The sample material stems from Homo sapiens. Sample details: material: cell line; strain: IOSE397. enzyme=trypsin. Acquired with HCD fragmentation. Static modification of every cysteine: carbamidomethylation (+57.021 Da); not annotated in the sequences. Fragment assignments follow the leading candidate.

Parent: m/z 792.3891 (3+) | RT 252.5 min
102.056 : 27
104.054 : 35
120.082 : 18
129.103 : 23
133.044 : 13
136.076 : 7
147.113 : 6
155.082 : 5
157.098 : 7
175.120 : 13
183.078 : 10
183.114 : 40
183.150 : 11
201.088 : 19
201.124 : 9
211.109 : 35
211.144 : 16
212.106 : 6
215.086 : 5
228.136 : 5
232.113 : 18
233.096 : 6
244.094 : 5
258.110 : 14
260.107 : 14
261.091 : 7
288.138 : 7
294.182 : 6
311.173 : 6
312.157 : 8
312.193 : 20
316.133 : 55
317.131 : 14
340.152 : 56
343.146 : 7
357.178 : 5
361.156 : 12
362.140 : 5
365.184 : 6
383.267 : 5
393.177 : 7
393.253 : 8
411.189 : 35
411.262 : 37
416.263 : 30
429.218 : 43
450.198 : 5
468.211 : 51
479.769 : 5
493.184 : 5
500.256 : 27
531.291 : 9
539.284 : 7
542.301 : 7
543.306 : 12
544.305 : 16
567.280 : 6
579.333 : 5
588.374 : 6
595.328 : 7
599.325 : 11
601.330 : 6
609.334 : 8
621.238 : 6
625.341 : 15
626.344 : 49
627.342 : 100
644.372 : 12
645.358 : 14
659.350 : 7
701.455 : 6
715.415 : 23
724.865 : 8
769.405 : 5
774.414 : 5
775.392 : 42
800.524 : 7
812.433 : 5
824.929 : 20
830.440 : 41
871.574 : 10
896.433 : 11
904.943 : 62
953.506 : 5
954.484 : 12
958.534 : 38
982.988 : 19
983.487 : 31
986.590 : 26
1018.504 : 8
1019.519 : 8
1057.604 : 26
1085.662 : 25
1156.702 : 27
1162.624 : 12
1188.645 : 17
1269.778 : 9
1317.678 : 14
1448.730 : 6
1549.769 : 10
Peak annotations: 102.06 (E immonium); 104.05 (M immonium); 129.10 (internal-GV-CO); 133.04 (C(cam) immonium); 157.10 (internal-GV); 175.12 (y1); 183.08 (internal-EA-H2O); 183.11 (a2); 201.09 (internal-EA); 201.12 (internal-VT); 211.11 (b2); 215.09 (internal-TM-H2O); 228.14 (internal-AGV); 232.11 (internal-VC-CO); 233.10 (internal-TM); 244.09 (internal-DQ); 258.11 (internal-EAG); 260.11 (internal-VC); 261.09 (internal-ME); 312.16 (a3); 317.13 (internal-GVC); 340.15 (b3); 343.15 (internal-CVT-H2O); 357.18 (internal-LDQ); 361.16 (internal-CVT); 362.14 (internal-TME); 393.18 (b4-H2O); 411.19 (b4); 416.26 (y3); 450.20 (b5-H2O); 468.21 (b5); 479.77 (y8++); 493.18 (internal-TMEM); 531.29 (y4); 539.28 (a6); 567.28 (b6); 644.37 (y5); 659.35 (y11++); 715.42 (y6); 724.87 (y12++); 775.39 (y13++); 812.43 (y7-H2O); 824.93 (y14++); 830.44 (y7); 896.43 (y15-NH3++); 904.94 (y15++); 954.48 (y16++); 958.53 (y8); 982.99 (y17++); 983.49 (y17++ 13C); 1018.50 (y18++); 1057.60 (y9); 1188.65 (y10); 1317.68 (y11); 1448.73 (y12); 1549.77 (y13)
Likeliest peptide: (pyro)-QVEAGVCVTMEMVKDALDQLR (99%)
Precursor mass error: +5.2 ppm
Bonds covered: 18 of 20
Protein match: Cilia- and flagella-associated protein 298 (CFAP298, P57076)
Position in protein: 127-147
Protein's organism: Homo sapiens
Precursor neutral mass: 2374.145 Da
Residues whose order the peaks leave open: Q1-V2, Q19-L20